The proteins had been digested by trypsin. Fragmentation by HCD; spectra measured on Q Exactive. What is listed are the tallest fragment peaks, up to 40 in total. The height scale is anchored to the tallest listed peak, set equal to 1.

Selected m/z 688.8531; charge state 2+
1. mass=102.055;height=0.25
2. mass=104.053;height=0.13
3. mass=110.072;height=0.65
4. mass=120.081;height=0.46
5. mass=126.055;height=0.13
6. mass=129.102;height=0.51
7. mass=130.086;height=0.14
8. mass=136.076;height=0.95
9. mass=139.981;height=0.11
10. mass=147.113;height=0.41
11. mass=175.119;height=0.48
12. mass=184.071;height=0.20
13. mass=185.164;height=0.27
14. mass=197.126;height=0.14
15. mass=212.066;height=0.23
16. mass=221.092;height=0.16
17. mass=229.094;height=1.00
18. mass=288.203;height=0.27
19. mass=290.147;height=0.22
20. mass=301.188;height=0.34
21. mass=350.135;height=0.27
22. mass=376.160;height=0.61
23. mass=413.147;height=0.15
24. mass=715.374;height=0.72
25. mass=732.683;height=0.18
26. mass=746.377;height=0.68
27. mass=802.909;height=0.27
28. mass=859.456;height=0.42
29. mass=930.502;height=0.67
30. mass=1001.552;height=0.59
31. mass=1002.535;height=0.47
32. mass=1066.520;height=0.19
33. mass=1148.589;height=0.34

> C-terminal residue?
Arginine, written R.

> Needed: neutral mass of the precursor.
It is 1375.692 Da, since (m/z − 1.00728) × 2 gives that value.

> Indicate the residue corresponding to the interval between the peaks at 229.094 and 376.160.
The distance between the peaks is 147.066, which fits the residue mass of phenylalanine (F), 147.068.

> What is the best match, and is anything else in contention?
NNFAALTNLQDR
Reliability: 99%

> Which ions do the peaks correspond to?
y1 (175.119); y2 (290.147); y6 (746.377); y7 (859.456); y8 (930.502); y9 (1001.552); y10 (1148.589); b2 (229.094); b3 (376.160); b2-NH3 (212.066); imm(F) (120.081)

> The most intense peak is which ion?
At m/z 229.094 the ion is b2, which denotes the first 2 residues (NN), charge 1+.

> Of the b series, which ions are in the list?
b2 and b3.

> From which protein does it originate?
3',5'-cyclic-AMP phosphodiesterase 4D (Pde4d, Q01063), residues 177 to 188.